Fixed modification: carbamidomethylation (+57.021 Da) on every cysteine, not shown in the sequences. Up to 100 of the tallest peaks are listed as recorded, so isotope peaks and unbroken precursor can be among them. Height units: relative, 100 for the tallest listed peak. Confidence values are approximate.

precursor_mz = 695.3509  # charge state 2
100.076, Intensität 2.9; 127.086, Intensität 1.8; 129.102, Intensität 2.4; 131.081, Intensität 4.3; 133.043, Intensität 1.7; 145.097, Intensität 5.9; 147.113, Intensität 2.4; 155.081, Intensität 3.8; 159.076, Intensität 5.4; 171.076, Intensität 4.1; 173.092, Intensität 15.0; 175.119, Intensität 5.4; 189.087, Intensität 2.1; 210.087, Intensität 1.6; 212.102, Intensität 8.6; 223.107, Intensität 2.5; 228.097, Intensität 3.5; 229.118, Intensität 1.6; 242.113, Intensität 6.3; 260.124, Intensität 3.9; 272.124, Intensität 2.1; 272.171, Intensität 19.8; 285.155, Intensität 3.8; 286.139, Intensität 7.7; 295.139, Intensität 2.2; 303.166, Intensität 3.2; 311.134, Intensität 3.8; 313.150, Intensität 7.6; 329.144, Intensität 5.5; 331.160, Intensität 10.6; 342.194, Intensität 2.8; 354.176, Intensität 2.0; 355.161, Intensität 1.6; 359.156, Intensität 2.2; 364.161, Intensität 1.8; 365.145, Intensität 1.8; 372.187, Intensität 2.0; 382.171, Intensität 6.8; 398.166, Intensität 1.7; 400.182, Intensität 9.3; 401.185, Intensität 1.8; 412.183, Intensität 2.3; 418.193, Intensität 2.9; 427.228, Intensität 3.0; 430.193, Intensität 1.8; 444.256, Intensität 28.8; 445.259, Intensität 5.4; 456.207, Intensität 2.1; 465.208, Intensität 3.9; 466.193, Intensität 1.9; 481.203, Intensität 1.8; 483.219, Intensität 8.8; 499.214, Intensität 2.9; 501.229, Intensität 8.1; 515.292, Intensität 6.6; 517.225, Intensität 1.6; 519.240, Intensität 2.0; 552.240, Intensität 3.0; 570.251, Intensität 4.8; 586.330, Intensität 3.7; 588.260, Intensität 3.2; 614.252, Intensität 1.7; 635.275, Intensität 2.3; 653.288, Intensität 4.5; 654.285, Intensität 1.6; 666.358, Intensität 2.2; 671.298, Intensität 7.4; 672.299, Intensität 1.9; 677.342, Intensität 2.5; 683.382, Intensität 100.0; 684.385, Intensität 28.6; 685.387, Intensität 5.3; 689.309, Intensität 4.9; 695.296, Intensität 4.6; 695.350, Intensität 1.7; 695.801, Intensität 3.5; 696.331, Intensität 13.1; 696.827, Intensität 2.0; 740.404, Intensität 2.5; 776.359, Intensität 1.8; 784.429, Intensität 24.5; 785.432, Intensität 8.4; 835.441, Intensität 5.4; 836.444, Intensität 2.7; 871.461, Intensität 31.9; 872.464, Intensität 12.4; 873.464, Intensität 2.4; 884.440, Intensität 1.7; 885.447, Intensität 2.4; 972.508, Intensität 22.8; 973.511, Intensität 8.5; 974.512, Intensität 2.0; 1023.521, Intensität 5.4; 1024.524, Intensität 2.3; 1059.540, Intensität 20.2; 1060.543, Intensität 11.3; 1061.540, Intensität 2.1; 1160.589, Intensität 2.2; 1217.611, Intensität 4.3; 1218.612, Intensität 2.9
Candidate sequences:
1) ATGTSTSTPAAPTAR (prob. 99%)
PTMs: none
Chemical formula: C56H96N18O23
Theoretical neutral mass: 1388.6896 Da
Organism: Homo sapiens
Neutral mass: 1388.687 Da
Residues the ladder does not order: A1-T2, P12-A14
Marked peaks: 175.119 y1, 444.256 y4, 515.292 y5, 586.330 y6, 683.382 y7, 342.194 y7^2, 784.429 y8, 871.461 y9, 972.508 y10, 1059.540 y11, 1160.589 y12, 1217.611 y13, 173.092 b2, 331.160 b4, 418.193 b5, 519.240 b6, 427.228 y4-NH3, 666.358 y7-NH3, 155.081 b2-H2O, 212.102 b3-H2O, 313.150 b4-H2O, 400.182 b5-H2O, 501.229 b6-H2O, 588.260 b7-H2O, 689.309 b8-H2O, 145.097 a2, 303.166 a4, 695.350 p^2, 131.081 int(TG-CO), 159.076 int(TG), 171.076 int(TS-H2O), 189.087 int(TS), 242.113 int(TGT-H2O), 260.124 int(TGT), 286.139 int(STP), 401.185 b5-H2O+i, 445.259 y4+i, 684.385 y7+i, 685.387 y7+2i, 785.432 y8+i, 872.464 y9+i, 873.464 y9+2i, 973.511 y10+i, 974.512 y10+2i, 1060.543 y11+i, 1061.540 y11+2i, 1218.612 y13+i

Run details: In terms of species, the sample is from Homo sapiens. Conditions of this sample: method: strong cation exchange fractionation; extract: strong cation exchange peptide fraction; fraction: SCX fraction 2. Frag. method: HCD.